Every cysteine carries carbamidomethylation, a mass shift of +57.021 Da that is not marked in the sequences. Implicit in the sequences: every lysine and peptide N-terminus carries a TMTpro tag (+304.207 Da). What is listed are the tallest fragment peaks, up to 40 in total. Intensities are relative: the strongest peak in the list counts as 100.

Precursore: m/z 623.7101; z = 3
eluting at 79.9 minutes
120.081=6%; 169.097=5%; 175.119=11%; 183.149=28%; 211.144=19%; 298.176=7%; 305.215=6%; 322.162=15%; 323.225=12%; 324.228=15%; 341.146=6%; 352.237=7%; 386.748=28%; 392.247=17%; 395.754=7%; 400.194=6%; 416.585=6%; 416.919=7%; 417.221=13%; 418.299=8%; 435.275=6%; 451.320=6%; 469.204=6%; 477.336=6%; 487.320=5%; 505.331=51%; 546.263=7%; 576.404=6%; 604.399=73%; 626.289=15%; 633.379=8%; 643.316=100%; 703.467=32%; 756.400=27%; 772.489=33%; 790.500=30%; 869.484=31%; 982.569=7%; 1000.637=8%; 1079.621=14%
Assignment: SIVVSPILIPENQR, very high, 99%
PTMs: only the fixed ones
Theoretical neutral mass: 1868.1056 Da
Precursor mass error: +1.5 ppm
Bond coverage: 12 of 13
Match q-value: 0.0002
Protein's organism: Rattus norvegicus
Measured neutral mass: 1868.108 Da
Order not shown by the fragments: N12-Q13
Peak identities:
y1: 175.119
y3: 417.221
y4: 546.263
y5: 643.316
y5^2: 322.162
y6: 756.400
y7: 869.484
y8: 982.569
y9: 1079.621
b1: 392.247
b2: 505.331
b3: 604.399
b4: 703.467
b5: 790.500
b7: 1000.637
y3-NH3: 400.194
y5-NH3: 626.289
b2-H2O: 487.320
b5-H2O: 772.489
a2: 477.336
a3: 576.404
internal PI-CO: 183.149
internal PI: 211.144
internal SPI: 298.176
internal PIL: 324.228
internal PEN: 341.146
internal PENQ: 469.204
whole tag: 305.215

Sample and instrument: Material from Rattus norvegicus was analysed. Conditions of this sample: material: whole brain. Cleavage enzyme: trypsin. Mass spectrometer Orbitrap Fusion, fragmentation HCD.